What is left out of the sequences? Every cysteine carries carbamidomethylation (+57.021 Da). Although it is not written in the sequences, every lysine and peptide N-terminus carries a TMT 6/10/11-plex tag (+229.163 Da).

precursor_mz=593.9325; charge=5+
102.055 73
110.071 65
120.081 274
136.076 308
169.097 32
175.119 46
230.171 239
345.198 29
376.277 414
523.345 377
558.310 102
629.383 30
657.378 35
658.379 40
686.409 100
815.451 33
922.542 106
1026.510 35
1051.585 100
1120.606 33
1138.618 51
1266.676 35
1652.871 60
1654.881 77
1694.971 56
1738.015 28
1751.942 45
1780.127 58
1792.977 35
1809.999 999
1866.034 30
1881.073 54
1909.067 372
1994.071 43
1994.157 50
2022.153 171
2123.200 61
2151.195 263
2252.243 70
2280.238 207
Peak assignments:
ion	m/z
y1	376.277
y2	523.345
y3	686.409
y4	815.451
b1	345.198
b4	922.542
b5	1051.585
b6	1138.618
b7	1266.676
b9	1694.971
b10	1809.999
b11	1909.067
b12	2022.153
b13	2151.195
b14	2280.238
b6-H2O	1120.606
b10-NH3	1792.977
a11	1881.073
a12	1994.157
a13	2123.200
a14	2252.243
imm. E	102.055
imm. F	120.081
imm. Y	136.076
whole tag	230.171
Peptide: DYGKESQAKDVIEEYFK 99%
Calculated monoisotopic mass: 2964.6256 Da; Cleavages seen: 13 of 16; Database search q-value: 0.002

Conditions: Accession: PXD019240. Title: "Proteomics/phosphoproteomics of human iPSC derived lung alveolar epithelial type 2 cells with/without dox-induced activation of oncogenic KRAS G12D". The sample was obtained from Homo sapiens. Experimental condition: strain: iPSC line with NKX2-1 GFP and SFTPC tdTomato reporters; material: iPSC-derived alveolar epithelial type 2 cells; genotype: doxycycline-inducible KRAS G12D in AAVS1; extract: whole proteome; tmt mix: doxycycline vs vehicle. For digestion, trypsin was used. The instrument in this experiment was Q Exactive HF-X. Fragment m/z values are singly charged equivalents where a charge could be assigned, and as recorded otherwise.